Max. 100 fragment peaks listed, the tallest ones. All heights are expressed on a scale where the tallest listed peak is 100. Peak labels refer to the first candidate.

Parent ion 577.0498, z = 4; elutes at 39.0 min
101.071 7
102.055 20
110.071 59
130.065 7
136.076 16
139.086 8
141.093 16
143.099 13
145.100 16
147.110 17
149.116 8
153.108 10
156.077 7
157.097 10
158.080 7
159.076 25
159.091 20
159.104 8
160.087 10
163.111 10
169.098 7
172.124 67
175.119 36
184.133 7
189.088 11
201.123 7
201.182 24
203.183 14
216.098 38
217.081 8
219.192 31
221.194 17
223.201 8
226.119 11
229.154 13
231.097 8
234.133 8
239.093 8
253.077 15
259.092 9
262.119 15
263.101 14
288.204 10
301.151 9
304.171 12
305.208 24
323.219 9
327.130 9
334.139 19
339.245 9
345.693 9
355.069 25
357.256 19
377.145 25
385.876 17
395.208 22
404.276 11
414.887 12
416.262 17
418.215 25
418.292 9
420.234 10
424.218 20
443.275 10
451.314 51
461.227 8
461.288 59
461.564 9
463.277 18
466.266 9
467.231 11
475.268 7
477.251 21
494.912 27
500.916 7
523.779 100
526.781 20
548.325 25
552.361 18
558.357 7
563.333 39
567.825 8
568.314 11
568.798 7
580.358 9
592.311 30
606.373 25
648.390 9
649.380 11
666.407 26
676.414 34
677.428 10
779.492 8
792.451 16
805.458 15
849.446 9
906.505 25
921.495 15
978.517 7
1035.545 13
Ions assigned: 101.071 [Imm-Q], 102.055 [Imm-E], 110.071 [Imm-H], 175.119 [y1+], 288.204 [y2+], 345.693 [b3++], 395.208 [b7+++], 416.262 [y3+], 424.218 [b8+++], 466.266 [b5++], 467.231 [b9+++], 500.916 [b10+++], 523.779 [b6++], 563.333 [y4+], 592.311 [b7++], 676.414 [y5+], 805.458 [y6+], 906.505 [y7+], 1035.545 [y8+]
Leading candidate: [iTRAQ8plex]-NRDQLDHSETELFQLR
Assignment confidence: 0.99
Modified residues: an iTRAQ 8-plex tag on the N-terminus
Molecular formula: C91[13C]7H157N30[15N]O33
Calculated mass: 2304.1765 Da
Intensity explained: 28%
Bond coverage: 12 of 15
Protein match: Uncharacterized protein (C7M84_009672, A0A3R7PNA7)
Residues: 508-523
Order not shown by the fragments: N1-D3, Q4-L5

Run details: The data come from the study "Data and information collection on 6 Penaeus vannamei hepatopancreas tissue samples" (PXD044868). The sample was obtained from Penaeus vannamei. The proteins were cleaved with trypsin. The measurements were made on Q Exactive HF.